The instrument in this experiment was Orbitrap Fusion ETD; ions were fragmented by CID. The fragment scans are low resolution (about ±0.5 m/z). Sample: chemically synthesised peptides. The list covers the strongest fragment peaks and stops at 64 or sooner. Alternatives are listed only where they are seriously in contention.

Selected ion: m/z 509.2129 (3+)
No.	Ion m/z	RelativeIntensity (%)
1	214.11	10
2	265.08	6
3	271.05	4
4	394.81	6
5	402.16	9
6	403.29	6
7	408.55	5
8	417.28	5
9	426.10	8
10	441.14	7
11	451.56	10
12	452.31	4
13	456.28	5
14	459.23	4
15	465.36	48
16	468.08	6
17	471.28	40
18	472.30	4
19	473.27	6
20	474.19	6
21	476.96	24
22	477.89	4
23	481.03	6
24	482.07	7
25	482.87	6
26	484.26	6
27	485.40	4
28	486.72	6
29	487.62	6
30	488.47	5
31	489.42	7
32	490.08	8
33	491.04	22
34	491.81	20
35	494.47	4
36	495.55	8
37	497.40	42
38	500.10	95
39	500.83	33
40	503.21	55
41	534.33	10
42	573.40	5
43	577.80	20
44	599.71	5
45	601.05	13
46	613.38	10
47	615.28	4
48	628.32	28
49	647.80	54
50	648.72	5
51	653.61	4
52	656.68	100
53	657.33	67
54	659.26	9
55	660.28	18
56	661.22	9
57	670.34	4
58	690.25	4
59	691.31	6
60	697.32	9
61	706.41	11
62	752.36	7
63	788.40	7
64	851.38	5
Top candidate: NVGTSGDHDDSFM(+15.99)K (confident)
Modifications: oxidation on M13
Theoretical neutral mass: 1524.6151 Da
Explained intensity: 40%
Bond coverage: 7 of 13
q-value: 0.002
Neutral mass: 1524.617 Da
Order not fixed by the main ion series: G6-D10, S11-M13
Peak assignments:
656.68 → y12++
500.10 → b10++
503.21 → precursor-H2O+++
471.28 → y13+++
628.32 → y11++
577.80 → y10++
706.41 → y13++
214.11 → b2
534.33 → y9++ or b11-H2O++
697.32 → y13-H2O++
459.23 → b5
690.25 → b13++
271.05 → b3